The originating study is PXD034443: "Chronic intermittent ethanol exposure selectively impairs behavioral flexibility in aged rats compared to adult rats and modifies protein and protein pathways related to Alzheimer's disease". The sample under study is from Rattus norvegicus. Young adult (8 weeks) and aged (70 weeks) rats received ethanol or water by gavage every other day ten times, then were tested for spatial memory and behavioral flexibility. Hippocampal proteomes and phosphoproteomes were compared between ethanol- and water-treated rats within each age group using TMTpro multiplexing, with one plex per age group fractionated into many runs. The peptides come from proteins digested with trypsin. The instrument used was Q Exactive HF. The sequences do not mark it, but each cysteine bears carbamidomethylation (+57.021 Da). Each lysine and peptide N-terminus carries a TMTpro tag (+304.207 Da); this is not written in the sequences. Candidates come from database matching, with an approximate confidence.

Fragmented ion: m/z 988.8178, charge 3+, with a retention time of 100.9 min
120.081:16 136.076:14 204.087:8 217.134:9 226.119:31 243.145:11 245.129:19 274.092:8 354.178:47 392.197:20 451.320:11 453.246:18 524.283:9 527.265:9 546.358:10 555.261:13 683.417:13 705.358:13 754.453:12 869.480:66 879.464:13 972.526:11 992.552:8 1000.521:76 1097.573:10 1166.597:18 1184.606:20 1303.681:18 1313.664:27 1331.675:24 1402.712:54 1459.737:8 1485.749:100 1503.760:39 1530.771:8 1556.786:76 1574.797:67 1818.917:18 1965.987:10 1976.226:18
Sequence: IQHADMPSFATAPFFYMPQQVAY [99%]
Elemental formula: C133[13C]7H199N29[15N]2O36S2 | Monoisotopic mass: 2963.4311 Da | Backbone bonds with an ion: 14 of 22 | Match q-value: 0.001 | Protein: Tubulin tyrosine ligase like 12 (Ttll12, D4A1Q9) | Location: 245-267 | Protein's organism: Rattus norvegicus | Measured neutral mass: 2963.432 Da | Specificity: one end was not made by the enzyme | Residues whose order the peaks leave open: I1-Q2, P13-F14, Y16-M17, P18-Y23
Identified fragments: immonium F = 120.081; immonium Y = 136.076; int PF-CO = 217.134; int PQ = 226.119; int PF = 245.129; int PQQ = 354.178; int PFF = 392.197; int PQQV = 453.246; int PQQVA = 524.283; b(2) = 546.358; int PFFY = 555.261; b(3) = 683.417; y(6) = 705.358; b(4) = 754.453; b(5) = 869.480; a(6) = 972.526; b(6) = 1000.521; b(7) = 1097.573; b(8)-H2O = 1166.597; b(8) = 1184.606; a(9) = 1303.681; b(9)-H2O = 1313.664; b(9) = 1331.675; b(10) = 1402.712; b(11)-H2O = 1485.749; b(11) = 1503.760; b(12)-H2O = 1556.786; b(12) = 1574.797; b(14) = 1818.917; b(15) = 1965.987